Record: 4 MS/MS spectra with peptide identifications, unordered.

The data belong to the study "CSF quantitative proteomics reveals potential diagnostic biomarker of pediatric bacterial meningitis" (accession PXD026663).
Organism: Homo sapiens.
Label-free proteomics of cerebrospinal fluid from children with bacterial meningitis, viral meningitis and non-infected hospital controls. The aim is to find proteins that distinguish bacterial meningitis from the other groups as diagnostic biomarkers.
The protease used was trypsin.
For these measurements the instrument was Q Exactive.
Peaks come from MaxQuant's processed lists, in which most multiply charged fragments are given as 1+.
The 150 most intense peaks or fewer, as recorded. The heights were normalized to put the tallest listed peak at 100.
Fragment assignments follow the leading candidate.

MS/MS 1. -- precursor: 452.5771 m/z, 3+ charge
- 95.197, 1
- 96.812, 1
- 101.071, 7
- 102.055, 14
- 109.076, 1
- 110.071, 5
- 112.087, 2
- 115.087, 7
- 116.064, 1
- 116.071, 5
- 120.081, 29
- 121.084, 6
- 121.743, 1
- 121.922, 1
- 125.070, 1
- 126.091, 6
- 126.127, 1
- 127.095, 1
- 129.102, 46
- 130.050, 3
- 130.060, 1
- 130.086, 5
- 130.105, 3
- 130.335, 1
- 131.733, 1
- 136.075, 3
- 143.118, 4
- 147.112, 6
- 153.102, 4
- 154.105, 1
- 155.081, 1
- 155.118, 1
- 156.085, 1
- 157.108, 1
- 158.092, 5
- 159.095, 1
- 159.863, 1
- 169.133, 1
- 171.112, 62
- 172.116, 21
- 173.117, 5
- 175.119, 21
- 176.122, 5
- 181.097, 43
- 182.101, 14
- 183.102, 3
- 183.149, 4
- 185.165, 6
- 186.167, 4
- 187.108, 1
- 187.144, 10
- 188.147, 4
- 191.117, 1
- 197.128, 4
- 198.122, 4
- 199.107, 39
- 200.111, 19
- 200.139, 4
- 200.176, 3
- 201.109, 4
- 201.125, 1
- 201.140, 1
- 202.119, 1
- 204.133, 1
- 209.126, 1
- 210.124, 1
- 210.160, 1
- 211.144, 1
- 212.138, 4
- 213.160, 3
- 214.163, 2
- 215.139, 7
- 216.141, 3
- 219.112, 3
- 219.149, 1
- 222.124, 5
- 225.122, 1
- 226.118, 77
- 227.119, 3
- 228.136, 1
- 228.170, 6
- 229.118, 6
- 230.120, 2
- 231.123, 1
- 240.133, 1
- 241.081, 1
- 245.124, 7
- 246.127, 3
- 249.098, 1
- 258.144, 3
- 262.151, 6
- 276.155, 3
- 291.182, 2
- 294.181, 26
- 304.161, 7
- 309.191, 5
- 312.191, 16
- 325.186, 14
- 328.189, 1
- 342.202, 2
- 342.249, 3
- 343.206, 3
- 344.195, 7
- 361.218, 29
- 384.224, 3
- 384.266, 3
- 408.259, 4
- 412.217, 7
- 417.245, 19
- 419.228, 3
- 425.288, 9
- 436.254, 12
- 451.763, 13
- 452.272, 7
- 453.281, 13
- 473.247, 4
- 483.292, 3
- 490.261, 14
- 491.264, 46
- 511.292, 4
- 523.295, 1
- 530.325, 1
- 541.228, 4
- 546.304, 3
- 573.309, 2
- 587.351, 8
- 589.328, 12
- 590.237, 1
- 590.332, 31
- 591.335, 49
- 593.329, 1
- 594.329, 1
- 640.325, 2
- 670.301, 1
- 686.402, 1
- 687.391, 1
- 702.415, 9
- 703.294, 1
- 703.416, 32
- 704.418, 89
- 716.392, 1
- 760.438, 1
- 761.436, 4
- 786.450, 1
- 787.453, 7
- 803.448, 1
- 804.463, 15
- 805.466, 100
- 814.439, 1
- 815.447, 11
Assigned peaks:
ion	m/z
y1	175.119
y2	304.161
y3	417.245
y3^2	209.126
y4	530.325
y5	587.351
y5^2	294.181
y6	716.392
b2	197.128
b5	412.217
b6	511.292
b7	640.325
y1-H2O	157.108
y1-NH3	158.092
a2	169.133
a5	384.224
a6	483.292
immonium E	102.055
immonium R-NH3	112.087
y1-NH3 isotope	159.095
y1 isotope	176.122
Peptide matches:
#1 VPTGGVEEGLLER 90%
Mods: none

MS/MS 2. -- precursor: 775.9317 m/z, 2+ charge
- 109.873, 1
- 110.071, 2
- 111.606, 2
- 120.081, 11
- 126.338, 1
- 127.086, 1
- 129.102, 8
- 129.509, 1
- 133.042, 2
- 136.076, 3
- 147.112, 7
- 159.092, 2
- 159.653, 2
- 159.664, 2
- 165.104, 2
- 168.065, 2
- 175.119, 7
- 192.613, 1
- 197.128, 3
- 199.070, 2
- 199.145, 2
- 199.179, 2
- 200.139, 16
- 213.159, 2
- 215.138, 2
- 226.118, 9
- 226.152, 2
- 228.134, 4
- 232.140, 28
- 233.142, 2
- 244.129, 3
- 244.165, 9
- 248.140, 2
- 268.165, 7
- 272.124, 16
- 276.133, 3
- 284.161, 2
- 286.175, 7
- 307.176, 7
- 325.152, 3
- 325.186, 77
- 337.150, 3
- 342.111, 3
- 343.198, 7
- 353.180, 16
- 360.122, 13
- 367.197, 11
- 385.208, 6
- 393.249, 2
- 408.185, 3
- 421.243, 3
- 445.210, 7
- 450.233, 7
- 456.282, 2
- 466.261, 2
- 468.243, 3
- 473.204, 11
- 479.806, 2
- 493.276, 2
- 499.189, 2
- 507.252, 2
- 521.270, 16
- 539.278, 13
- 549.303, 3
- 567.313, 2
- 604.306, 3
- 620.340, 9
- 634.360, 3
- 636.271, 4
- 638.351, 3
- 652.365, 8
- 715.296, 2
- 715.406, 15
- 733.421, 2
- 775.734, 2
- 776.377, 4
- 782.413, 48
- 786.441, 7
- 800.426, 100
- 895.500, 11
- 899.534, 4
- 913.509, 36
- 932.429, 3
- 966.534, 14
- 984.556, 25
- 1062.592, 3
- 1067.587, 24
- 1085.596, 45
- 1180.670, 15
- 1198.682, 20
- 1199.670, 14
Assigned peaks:
ion	m/z
y1	147.112
y3	367.197
y4	468.243
y5	567.313
y6	638.351
b2	244.129
b8	913.509
b9	984.556
y1-H2O	129.102
y4-H2O	450.233
y5-H2O	549.303
y6-H2O	620.340
b2-H2O	226.118
b8-H2O	895.500
b9-H2O	966.534
immonium Y	136.076
Peptide matches:
#1 DKLLSAERAVTGYK 85%
Mods: none

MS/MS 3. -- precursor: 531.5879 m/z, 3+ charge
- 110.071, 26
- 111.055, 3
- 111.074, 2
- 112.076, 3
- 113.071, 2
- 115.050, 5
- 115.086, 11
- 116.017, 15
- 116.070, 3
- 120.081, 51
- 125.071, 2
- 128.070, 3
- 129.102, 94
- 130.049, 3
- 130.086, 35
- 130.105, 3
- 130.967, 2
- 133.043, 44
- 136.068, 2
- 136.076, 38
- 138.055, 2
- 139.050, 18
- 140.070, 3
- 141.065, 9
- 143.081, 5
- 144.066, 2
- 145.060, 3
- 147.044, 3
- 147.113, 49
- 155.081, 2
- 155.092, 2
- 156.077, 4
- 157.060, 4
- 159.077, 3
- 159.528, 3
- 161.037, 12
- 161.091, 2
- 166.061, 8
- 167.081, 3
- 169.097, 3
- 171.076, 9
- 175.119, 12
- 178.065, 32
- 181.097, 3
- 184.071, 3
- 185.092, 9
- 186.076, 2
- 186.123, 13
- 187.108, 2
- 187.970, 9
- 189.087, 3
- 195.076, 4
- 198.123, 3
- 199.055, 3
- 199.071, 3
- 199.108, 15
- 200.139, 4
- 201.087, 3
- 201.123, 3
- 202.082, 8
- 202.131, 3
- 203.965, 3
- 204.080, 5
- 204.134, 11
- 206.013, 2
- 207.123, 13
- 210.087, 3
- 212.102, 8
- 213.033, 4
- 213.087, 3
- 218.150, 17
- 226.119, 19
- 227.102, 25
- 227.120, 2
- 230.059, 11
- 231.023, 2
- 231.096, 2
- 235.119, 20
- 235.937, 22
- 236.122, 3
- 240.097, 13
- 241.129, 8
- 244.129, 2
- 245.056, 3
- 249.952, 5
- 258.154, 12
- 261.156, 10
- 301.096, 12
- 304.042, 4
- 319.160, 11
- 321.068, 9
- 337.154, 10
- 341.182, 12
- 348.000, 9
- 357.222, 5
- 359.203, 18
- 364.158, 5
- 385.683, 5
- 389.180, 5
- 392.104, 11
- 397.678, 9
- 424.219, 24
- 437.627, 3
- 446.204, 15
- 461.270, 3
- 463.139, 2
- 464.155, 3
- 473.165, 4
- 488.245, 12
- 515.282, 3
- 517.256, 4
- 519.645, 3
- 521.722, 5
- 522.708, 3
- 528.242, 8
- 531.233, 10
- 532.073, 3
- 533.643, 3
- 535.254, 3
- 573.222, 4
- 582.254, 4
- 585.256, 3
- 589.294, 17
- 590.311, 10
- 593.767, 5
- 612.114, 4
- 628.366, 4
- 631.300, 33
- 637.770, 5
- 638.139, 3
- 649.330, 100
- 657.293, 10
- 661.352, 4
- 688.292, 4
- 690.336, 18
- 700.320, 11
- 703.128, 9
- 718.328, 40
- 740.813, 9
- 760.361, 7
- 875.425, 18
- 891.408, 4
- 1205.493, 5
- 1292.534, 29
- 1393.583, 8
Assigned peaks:
ion	m/z
y1	147.113
y2	204.134
y3	261.156
y4	424.219
y6	649.330
y8	875.425
b2	258.154
b3	357.222
b4	517.256
b5	631.300
b6	718.328
y1-H2O	129.102
y1-NH3	130.086
y2-H2O	186.123
y2-NH3	187.108
y3-NH3	244.129
y5-NH3	535.254
y7-H2O	760.361
b2-NH3	241.129
b6-H2O	700.320
a6	690.336
int PQY	389.180
int PQYG	446.204
immonium C(cam)	133.043
immonium Y	136.076
y1-H2O isotope	130.105
Peptide matches:
#1 TRVC[Carbamidomethyl]NSPEPQYGGK 99%
Mods: carbamidomethylation on C4

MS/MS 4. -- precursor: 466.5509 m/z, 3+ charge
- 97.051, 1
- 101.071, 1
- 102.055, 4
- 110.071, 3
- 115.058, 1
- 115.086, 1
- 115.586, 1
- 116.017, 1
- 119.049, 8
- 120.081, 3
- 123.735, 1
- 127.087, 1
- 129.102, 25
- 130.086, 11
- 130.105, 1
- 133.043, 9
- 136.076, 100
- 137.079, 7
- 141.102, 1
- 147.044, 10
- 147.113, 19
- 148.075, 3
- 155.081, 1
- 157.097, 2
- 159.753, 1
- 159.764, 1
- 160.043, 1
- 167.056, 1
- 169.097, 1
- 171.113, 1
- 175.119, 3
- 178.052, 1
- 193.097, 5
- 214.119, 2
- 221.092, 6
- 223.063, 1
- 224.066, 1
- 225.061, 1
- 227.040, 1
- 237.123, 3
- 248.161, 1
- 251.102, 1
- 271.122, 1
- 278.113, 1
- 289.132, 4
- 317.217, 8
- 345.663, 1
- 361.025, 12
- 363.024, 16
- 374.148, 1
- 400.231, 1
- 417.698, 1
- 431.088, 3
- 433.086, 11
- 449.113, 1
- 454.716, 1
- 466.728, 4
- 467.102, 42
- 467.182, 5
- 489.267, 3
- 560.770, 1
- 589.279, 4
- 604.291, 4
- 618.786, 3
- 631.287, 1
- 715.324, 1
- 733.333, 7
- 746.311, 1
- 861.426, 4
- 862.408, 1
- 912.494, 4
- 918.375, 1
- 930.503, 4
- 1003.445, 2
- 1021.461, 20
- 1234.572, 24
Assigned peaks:
ion	m/z
y1	147.113
y3	317.217
y5	489.267
y6	604.291
y7	733.333
y8	861.426
y9	1021.461
y10^2	560.770
y11^2	589.279
y12	1234.572
b2	221.092
b3	278.113
y1-H2O	129.102
y1-NH3	130.086
y7-H2O	715.324
y9-H2O	1003.445
a2	193.097
int GV	157.097
int GL	171.113
int GGV	214.119
int C[Carbamidomethyl]K	289.132
int GGVC[Carbamidomethyl]	374.148
immonium E	102.055
immonium C(cam)	133.043
immonium Y	136.076
y1-H2O isotope	130.105
immonium Y isotope	137.079
Peptide matches:
#1 YGGVC[Carbamidomethyl]KEDGDGLK 99%
Mods: carbamidomethylation on C5